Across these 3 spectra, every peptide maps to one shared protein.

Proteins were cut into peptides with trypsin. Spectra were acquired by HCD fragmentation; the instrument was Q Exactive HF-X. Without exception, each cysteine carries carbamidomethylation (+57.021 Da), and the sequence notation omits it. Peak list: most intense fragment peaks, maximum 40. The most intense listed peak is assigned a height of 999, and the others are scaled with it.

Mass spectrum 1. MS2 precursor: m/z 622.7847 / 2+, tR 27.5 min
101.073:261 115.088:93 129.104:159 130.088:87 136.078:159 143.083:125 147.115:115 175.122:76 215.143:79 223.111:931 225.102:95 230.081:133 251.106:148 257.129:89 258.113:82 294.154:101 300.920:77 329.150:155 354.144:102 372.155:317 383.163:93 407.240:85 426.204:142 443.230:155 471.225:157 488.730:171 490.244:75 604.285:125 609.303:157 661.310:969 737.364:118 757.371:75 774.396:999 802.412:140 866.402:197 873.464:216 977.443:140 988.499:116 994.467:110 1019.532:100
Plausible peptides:
1. SYQEQSDLM[+15.9949]K (0.99)
Fragment matches:
147.115 y1 +K
294.154 y2 +M[+15.9949]
407.240 y3 +L
609.303 y5 +SD
737.364 y6 +Q
866.402 y7 +E
994.467 y8 +Q
251.106 b2 +SY
129.104 y1-H2O
130.088 y1-NH3
802.412 y7-CH4SO
977.443 y8-NH3
488.730 y8-H2O^2+
223.111 a2
101.073 imm. Q
136.078 imm. Y
Likely co-fragmented peptide: AANDVIGNNSNR (2+, m/z 622.81): b2 143.083, y1 175.122, b3 257.129, b4 372.155, b5 471.225, y4 490.244, y6 661.310, y7 774.396, y8 873.464, y9 988.499

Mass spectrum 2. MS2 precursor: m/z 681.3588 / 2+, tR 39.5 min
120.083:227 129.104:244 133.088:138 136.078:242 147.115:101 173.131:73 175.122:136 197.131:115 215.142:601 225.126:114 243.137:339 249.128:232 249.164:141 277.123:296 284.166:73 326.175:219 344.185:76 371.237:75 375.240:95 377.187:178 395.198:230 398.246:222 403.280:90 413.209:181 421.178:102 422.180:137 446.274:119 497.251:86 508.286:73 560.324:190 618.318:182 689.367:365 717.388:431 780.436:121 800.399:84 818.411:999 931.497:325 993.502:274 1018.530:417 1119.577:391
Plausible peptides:
1. ELTSIEENATVR (0.99)
Fragment matches:
175.122 y1 +R
375.240 y3 +TV
446.274 y4 +A
560.324 y5 +N
689.367 y6 +E
818.411 y7 +E
931.497 y8 +I
1018.530 y9 +S
1119.577 y10 +T
243.137 b2 +EL
344.185 b3 +T
800.399 y7-H2O
225.126 b2-H2O
326.175 b3-H2O
413.209 b4-H2O
215.142 a2

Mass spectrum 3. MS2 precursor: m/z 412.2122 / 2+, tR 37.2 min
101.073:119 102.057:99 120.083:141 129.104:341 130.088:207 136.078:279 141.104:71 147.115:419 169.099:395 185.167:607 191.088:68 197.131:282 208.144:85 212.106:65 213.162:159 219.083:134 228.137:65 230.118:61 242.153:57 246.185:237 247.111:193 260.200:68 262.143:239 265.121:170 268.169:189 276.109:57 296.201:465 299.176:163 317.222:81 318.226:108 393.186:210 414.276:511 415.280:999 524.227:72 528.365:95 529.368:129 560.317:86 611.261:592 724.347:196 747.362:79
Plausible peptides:
1. VLSMMDK (0.99)
Fragment matches:
147.115 y1 +K
262.143 y2 +D
393.186 y3 +M
524.227 y4 +M
611.261 y5 +S
724.347 y6 +L
213.162 b2 +VL
129.104 y1-H2O
130.088 y1-NH3
185.167 a2

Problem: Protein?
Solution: Tetratricopeptide repeat protein (RAK27_06075, A0AAW9JUD1, Carnobacterium maltaromaticum).

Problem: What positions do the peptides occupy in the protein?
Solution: VLSMMDK (146-152), SYQEQSDLMK (153-162), ELTSIEENATVR (221-232).

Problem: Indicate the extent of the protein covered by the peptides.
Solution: They cover 9% of the protein, 29 of its 319 residues.